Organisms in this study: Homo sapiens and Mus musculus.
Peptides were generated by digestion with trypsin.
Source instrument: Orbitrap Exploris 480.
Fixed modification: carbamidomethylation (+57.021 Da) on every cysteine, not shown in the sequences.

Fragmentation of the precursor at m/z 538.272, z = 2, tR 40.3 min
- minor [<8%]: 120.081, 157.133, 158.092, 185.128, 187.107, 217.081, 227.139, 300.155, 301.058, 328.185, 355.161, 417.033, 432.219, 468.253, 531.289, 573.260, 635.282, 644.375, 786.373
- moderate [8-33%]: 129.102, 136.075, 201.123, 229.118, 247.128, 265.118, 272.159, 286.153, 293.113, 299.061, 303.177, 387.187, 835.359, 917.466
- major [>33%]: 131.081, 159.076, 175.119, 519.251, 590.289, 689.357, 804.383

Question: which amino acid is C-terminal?
Arginine [R].

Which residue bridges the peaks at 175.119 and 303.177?
The gap equals 128.058 and corresponds to glutamine (Q), which has a residue mass of 128.059.

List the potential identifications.
SALDVASEQR
Est. probability: 99%
Not ruled out: none

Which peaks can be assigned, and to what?
131.081 a2, 157.133 int. AL-CO, 158.092 y1-NH3, 159.076 b2, 175.119 y1, 185.128 int. AL, 201.123 int. LD-CO, 217.081 int. SE, 229.118 int. LD, 272.159 b3, 286.153 y2-NH3, 300.155 int. ALD, 303.177 y2, 328.185 int. LDV, 387.187 b4, 432.219 y3, 519.251 y4, 573.260 y5-NH3, 590.289 y5, 689.357 y6, 786.373 y7-H2O, 804.383 y7, 917.466 y8